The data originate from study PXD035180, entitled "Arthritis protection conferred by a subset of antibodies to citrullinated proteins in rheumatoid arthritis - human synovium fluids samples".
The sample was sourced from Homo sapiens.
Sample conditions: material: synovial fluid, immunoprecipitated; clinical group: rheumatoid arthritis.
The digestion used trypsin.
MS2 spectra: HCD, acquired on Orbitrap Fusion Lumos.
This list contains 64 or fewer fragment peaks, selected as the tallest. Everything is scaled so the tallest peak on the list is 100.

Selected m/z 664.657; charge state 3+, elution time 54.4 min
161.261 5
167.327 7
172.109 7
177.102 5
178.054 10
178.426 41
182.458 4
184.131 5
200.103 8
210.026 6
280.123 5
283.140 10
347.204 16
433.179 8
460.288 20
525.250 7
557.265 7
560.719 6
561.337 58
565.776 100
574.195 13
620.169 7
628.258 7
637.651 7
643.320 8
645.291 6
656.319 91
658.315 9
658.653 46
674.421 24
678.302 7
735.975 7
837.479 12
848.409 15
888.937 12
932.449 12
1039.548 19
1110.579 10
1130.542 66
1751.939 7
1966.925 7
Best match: QSNNKYM(ox)ASS(fo)YLTLTAR (low) / QSNNKYM(ox)AS(fo)SYLTLTAR (low)
Too few site-determining ions to place the modification firmly.
Observed mass: 1990.949 Da
Peak labels under the best match:
y3	347.204
b7-17^2	433.179
y4	460.288
y5	561.337
p-64^3	643.320
p-18^3	658.653
y6	674.421
y7	837.479
y15^2	888.937
y16^2	932.449
y9	1039.548
y10	1110.579